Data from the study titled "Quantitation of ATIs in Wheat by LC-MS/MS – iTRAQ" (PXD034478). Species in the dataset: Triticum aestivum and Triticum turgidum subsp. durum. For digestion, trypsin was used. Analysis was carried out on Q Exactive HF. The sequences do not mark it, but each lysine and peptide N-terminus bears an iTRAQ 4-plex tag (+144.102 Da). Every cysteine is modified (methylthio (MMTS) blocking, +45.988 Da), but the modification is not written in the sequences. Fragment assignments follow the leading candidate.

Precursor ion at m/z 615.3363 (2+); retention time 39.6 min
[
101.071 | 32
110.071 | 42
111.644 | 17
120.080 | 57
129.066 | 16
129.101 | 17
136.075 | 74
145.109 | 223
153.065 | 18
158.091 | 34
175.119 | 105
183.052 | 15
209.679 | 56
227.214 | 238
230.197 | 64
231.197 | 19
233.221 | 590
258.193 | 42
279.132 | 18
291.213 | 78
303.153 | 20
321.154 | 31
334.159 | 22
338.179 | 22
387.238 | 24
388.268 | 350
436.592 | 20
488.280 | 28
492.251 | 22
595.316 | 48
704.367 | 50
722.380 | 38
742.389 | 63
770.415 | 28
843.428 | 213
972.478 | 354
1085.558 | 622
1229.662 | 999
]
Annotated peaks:
120.080: imm. F
136.075: imm. Y
145.109: tag ion
158.091: y_1-NH3
175.119: y_1
230.197: a_1
258.193: b_1
321.154: y_2-NH3
338.179: y_2
387.238: b_2
488.280: b_3
595.316: y_5
704.367: b_5-H2O
722.380: b_5
742.389: y_6
843.428: y_7
972.478: y_8
1229.662: precursor
Best hit: LETFSAVYR (almost certain)
Modifications: only the fixed ones; Chemical formula: C54[13C]3H88N13[15N]O16; Theoretical neutral mass: 1228.6574 Da; Cleavages seen: 7 of 8; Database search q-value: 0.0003